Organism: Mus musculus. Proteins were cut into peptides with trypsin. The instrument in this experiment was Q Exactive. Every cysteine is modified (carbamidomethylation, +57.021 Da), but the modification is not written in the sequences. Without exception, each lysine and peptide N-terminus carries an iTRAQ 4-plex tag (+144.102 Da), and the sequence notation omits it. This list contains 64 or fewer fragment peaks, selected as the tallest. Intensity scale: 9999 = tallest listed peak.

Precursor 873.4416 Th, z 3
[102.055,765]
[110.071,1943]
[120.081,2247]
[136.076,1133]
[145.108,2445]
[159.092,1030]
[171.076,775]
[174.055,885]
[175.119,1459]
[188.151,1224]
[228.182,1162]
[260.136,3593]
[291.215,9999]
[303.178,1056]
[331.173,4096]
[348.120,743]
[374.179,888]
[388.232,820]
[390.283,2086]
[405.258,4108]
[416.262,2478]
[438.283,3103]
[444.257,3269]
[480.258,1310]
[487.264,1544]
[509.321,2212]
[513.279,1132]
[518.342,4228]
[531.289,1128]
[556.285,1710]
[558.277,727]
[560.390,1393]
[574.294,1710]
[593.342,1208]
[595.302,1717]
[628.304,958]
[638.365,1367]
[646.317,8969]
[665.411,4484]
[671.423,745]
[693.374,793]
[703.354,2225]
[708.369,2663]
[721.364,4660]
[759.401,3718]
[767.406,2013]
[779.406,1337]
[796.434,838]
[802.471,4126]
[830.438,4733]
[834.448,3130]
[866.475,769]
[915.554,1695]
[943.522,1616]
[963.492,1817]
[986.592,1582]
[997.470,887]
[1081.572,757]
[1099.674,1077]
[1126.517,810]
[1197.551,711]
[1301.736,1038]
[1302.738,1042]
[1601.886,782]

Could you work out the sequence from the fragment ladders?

Since the precursor at m/z 873.4416 has charge 3+, its neutral mass is 2617.303 Da.

Here is the y series, read from the C-terminus and starting from water plus a proton (19.018):
y1 291.215: +272.197 = K(+144.10)
y2 438.283: +147.068 = F
y3 509.321: +71.038 = A
y4 638.365: +129.044 = E
y5 767.406: +129.041 = E
y6 866.475: +99.069 = V
y8 1081.572: +215.097 = a gap, perhaps N + T, or Q + S
Spacing between the final y ion and MH+: 1536.74 = a stretch that the mass alone does not identify

Start at 1.007 (a proton) and follow the b series from the N-terminus:
b1 260.136: +259.129 = a mass that would fit D, after taking off the terminal +144.10
b2 374.179: +114.043 = N
b3 487.264: +113.085 = L/I
b4 574.294: +87.030 = S
b5 721.364: +147.070 = F
b6 834.448: +113.084 = L/I
b7 963.492: +129.044 = E

Given the precursor mass, the b ion at 963.492 and the y ion at 1081.572 break bonds that are 574.25 apart: a stretch that the mass alone does not identify

These steps get as far as <gap 259.129>NLSFLE<gap 574.25><gap 215.097>VEEAFK, leaving the gaps open. L stands for leucine or isoleucine, which have the same mass.

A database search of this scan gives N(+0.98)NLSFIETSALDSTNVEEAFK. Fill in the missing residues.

259.129 Da is (+144.10)-N(+0.98), whose residues add up to 259.129.
574.25 Da is TSALDS, whose residues add up to 574.260.
215.097 Da is TN, whose residues add up to 215.091.
Whole peptide: calculated 2617.300 Da, measured 2617.303.

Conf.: highly likely, 90%
Also possible: NN(+0.98)LSFIETSALDSTNVEEAFK, less likely, 5%
Peak annotations, assuming the first:
291.215 y1
438.283 y2
509.321 y3
638.365 y4
767.406 y5
866.475 y6
1081.572 y8
260.136 b1
374.179 b2
487.264 b3
574.294 b4
721.364 b5
834.448 b6
963.492 b7
556.285 b4-H2O
703.354 b5-H2O
693.374 a5
102.055 imm(E)
120.081 imm(F)
145.108 tag ion